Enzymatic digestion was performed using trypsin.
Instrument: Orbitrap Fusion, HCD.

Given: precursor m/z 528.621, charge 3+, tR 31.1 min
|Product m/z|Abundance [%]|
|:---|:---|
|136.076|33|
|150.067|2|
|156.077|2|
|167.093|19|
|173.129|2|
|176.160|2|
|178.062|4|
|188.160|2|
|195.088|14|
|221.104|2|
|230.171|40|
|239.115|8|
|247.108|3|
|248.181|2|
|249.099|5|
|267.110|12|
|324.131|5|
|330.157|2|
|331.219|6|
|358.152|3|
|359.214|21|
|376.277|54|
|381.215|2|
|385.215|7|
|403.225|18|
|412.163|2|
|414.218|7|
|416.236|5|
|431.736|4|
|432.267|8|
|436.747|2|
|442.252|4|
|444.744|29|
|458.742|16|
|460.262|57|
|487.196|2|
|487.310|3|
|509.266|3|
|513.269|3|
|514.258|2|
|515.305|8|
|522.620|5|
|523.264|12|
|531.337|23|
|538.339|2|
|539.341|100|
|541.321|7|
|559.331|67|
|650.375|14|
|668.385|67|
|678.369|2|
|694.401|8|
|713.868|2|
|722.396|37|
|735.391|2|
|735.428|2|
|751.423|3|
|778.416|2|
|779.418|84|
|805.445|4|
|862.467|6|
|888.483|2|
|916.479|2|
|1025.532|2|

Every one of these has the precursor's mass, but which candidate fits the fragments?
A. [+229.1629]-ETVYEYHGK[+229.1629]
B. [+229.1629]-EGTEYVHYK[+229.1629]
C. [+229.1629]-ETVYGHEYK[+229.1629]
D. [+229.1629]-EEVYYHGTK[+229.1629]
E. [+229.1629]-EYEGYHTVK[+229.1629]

Chosen: C ([+229.1629]-ETVYGHEYK[+229.1629]). b and y ions matched to peaks: 9 for A, 5 for B, 17 for C, 2 for D and 2 for E.

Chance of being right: 99%
Peaks accounted for:
136.076 → imm. Y
167.093 → int GH-CO
195.088 → int GH
230.171 → tag ion
239.115 → int HE-CO
249.099 → int HE-H2O
267.110 → int HE
324.131 → int GHE
331.219 → a1
358.152 → int YGH
359.214 → b1
376.277 → y1
403.225 → y4(2+)
431.736 → y5(2+)
432.267 → a2
442.252 → b2-H2O
458.742 → b6(2+)
460.262 → b2
487.196 → int YGHE
513.269 → y6(2+)
514.258 → b7-H2O(2+)
522.620 → prec-H2O(3+)
523.264 → b7(2+)
531.337 → a3
539.341 → y2
541.321 → b3-H2O
559.331 → b3
650.375 → y3-H2O
668.385 → y3
694.401 → a4
722.396 → b4
751.423 → a5
779.418 → b5
805.445 → y4
862.467 → y5
888.483 → a6
916.479 → b6
1025.532 → y6